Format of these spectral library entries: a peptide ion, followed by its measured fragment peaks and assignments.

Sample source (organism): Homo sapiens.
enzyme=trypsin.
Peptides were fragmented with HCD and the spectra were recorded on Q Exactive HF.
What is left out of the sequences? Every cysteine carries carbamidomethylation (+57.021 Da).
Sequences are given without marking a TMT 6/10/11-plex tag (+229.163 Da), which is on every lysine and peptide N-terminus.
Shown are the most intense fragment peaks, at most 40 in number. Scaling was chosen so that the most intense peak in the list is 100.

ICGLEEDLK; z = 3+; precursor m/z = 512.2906
110.072 5
120.081 6
136.076 12
173.150 4
176.166 9
188.166 5
201.123 8
227.066 6
230.170 59 whole tag
230.177 57
241.082 13
302.146 5
315.259 16 a1
337.196 7
343.254 21 b1
345.205 7
376.276 100 y1
384.297 39
394.281 5
401.169 6
412.276 10
432.187 5
446.251 6
469.297 8
474.245 6
475.291 6 a2
489.360 43 y2
494.344 29
495.328 59
503.285 31 b2
532.312 14 a3
560.307 86 b3
604.387 20 y3
645.396 36 a4
673.390 33 b4
715.419 5 y4-H2O
733.429 11 y4
774.439 9 a5
802.433 17 b5
1046.503 7 b7
Confidence: near certain